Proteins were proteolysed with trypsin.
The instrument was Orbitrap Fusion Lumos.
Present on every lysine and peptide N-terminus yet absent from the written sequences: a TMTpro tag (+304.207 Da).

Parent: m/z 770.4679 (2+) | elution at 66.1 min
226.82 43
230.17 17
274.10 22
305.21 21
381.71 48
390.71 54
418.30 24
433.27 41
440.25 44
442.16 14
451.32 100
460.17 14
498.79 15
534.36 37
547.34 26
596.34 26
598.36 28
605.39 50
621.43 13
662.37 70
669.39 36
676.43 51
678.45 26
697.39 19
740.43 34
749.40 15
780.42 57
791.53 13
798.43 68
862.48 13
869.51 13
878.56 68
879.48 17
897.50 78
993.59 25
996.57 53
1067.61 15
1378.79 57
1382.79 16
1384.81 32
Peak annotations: 451.32 y1 +K, 621.43 y3 +GI, 678.45 y4 +G, 791.53 y5 +L, 878.56 y6 +S, 993.59 y7 +N[Deamidated], 418.30 b1 +L, 547.34 b2 +E, 662.37 b3 +N[Deamidated], 749.40 b4 +S, 862.48 b5 +L, 305.21 cleaved tag
Peptide candidates:
#1 LEN[Deamidated]SLGGIK 99%
Modified residues: deamidation on N3
Calculated monoisotopic mass: 1538.9165 Da
Error: +3.1 ppm
Intensity explained: 29%
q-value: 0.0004